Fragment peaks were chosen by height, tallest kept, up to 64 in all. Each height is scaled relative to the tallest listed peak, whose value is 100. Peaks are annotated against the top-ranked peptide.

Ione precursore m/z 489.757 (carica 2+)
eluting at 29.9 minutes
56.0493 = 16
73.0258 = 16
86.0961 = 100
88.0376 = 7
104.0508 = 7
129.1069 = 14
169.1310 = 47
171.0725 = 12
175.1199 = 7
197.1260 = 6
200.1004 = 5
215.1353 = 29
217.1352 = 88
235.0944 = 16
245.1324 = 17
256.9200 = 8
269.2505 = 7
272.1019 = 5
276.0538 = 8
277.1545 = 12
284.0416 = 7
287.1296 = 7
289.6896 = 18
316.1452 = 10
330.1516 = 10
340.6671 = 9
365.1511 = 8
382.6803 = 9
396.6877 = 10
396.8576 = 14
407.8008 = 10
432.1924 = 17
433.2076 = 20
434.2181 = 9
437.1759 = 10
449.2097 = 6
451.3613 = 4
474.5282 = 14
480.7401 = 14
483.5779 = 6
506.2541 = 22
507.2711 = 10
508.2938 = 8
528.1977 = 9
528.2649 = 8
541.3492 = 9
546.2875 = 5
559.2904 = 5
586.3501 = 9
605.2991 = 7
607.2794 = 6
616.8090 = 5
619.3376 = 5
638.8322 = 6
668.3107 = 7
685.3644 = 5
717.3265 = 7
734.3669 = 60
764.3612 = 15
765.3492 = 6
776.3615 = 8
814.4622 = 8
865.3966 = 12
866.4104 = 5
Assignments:
- 175.1199: y1 +R
- 764.3612: y6
- 382.6803: y6++
- 865.3966: y7 +T
- 215.1353: b2 +LT
- 433.2076: b4 +SM
- 546.2875: b5 +I
- 287.1296: y2-NH3
- 528.2649: y4-H2O
- 197.1260: b2-H2O
- 480.7401: prec-H2O++
- 86.0961: imm. L/I
- 104.0508: imm. M
Best match: LTSMIEER, 90%
Modified residues: none
Elemental formula: C40H71N11O15S
Monoisotopic mass: 977.4852 Da
Cleavages seen: 5 of 7
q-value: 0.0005
Protein match: RNA-binding protein 25 (L484_027789, W9RKZ1)
Residues: 435-442

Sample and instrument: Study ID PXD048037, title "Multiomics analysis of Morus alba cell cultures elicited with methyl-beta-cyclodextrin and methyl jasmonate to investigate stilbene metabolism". Organism: Morus alba. Recorded for this sample: material: suspension culture cells; extract: total protein, phenol extraction, tryptic digest; time: 24 h. Peptides were produced with trypsin as the protease. Fragmentation by CID; spectra measured on 6550 iFunnel Q-TOF LC/MS.